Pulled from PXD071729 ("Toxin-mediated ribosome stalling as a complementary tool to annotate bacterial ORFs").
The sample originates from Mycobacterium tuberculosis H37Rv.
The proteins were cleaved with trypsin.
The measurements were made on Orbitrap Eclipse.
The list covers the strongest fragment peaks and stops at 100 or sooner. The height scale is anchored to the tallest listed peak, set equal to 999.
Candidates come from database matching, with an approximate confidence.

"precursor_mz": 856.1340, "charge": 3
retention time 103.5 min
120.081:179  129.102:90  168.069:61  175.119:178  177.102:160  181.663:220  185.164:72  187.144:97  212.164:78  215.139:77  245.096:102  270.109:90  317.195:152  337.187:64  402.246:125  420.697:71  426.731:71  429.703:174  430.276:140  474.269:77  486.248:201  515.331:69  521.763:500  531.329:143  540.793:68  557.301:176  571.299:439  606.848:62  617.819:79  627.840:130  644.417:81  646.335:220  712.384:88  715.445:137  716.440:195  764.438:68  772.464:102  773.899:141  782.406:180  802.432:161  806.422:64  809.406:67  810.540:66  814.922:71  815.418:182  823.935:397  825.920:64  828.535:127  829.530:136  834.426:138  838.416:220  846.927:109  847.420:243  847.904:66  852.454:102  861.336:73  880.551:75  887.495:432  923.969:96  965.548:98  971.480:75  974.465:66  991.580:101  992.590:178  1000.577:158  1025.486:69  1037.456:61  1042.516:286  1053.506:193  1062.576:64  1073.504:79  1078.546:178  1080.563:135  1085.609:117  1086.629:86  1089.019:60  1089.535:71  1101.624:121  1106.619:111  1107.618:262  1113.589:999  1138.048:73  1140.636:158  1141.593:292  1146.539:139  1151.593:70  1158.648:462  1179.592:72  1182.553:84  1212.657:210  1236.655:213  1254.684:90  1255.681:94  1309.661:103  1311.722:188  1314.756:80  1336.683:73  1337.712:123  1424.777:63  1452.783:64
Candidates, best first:
1. LPALQNNTIDATGVGTLDQLTIAAR: 0.99
Elemental formula: C110H188N32O38
Calculated monoisotopic mass: 2565.3762 Da
Cleavages seen: 16 of 24
Protein match: Oligopeptide-binding protein OppA (oppA, P9WGU5)
Residues: 301-325
Protein's organism: Mycobacterium tuberculosis
Stretches of unproven order: L1-T8
Fragment annotation:
- y1, 175.12
- y3, 317.20
- y4, 430.28
- y5, 531.33
- y6, 644.42
- y7, 772.46
- b8, 852.45
- y8, 887.50
- b9, 965.55
- y9, 1000.58
- b10-18, 1062.58
- b10, 1080.56
- y10, 1101.62
- y11-18, 1140.64
- b11, 1151.59
- y11, 1158.65
- b13, 1309.66
- y13, 1314.76
Looks chimeric with: RISSDDSPIAVLVVPTNEELAIAR (3+), giving b9 971.48, b10 1042.52, y10 1113.59, y11 1212.66, y12 1311.72